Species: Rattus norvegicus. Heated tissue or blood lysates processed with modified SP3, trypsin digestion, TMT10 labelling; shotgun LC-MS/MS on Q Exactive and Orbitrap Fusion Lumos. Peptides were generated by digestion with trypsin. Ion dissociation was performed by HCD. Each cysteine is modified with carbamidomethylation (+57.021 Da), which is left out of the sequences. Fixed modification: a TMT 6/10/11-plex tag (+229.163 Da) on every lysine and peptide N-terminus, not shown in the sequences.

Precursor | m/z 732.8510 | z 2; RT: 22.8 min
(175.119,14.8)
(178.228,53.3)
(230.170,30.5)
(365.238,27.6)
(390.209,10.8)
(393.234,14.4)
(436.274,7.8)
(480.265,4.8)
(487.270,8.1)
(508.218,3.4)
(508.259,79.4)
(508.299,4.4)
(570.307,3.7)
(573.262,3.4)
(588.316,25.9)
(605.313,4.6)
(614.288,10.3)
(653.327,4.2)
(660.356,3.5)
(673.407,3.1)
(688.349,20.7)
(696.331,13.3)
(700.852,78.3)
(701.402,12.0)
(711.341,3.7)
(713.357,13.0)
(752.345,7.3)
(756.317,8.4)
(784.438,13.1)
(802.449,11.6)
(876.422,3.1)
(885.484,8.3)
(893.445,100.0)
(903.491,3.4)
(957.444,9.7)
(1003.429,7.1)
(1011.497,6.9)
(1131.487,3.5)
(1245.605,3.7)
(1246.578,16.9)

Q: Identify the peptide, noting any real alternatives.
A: YDPM[Oxidation]PPESQR
Estimated probability: 0.99

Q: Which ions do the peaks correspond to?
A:
| m/z | ion |
|---|---|
| 175.119 | y1 |
| 230.170 | intact tag |
| 365.238 | a1 |
| 390.209 | y3 |
| 393.234 | b1 |
| 480.265 | a2 |
| 508.259 | b2 |
| 605.313 | b3 |
| 688.349 | b4-CH4SO |
| 696.331 | y6-NH3 |
| 700.852 | parent-CH4SO++ |
| 713.357 | y6 |
| 752.345 | b4 |
| 893.445 | y8-CH4SO |
| 957.444 | y8 |
| 1011.497 | b7-CH4SO |

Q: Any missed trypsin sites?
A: Count: 0.

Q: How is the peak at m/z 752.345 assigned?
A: Peak at m/z 752.345, assigned b4: the first 4 residues (YDPM), charge 1+.

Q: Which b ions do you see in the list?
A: b1, b2, b3 and b4.

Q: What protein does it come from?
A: 1-phosphatidylinositol 4,5-bisphosphate phosphodiesterase gamma-2 (Plcg2, P24135), residues 1048 to 1057.